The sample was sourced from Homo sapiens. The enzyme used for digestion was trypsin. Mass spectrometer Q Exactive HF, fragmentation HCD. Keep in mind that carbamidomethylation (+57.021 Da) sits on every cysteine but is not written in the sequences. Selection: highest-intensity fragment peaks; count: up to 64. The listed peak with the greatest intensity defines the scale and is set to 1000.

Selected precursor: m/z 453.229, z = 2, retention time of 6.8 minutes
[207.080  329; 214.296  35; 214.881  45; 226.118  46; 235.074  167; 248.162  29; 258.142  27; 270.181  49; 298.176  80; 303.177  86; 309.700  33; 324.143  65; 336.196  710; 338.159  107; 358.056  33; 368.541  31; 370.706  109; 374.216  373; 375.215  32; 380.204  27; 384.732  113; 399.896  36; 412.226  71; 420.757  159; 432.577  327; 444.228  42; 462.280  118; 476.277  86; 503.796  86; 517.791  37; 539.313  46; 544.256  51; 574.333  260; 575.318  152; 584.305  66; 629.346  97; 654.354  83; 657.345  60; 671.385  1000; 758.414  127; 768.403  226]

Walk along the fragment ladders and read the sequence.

The precursor sits at m/z 453.229 with charge 2+, so the neutral mass is 904.443 Da.

y series read C-terminus first; origin at water plus a proton (19.018):
y2 303.177: +284.159 = maybe Q + R; order not shown
y3 374.216: +71.039 = A
y(n) 574.333: +200.117 = maybe L/I + S, or T + V; order not shown
y(n) 671.385: +97.052 = P
y(n) 758.414: +87.029 = S
Step from the last y ion to MH+: 147.04 = M(+15.99)

Sequence with mass gaps: M(+15.99)SP[gap 200.117]A[gap 284.159].

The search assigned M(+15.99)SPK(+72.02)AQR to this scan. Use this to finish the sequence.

K(+72.02) accounts for the 200.117 gap (calc. 200.116).
QR accounts for the 284.159 gap (calc. 284.160).
Whole peptide: calculated 904.444 Da, measured 904.443.

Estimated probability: 90%
Explained peaks:
* 303.177 = y2
* 374.216 = y3
* 574.333 = y4
* 671.385 = y5
* 336.196 = y5^2
* 758.414 = y6
* 235.074 = b2
* 654.354 = y5-17
* 370.706 = y6-18^2
* 207.080 = a2
* 444.228 = precursor-18^2
* 270.181 = int. PK(+72.02)-28
* 298.176 = int. PK(+72.02)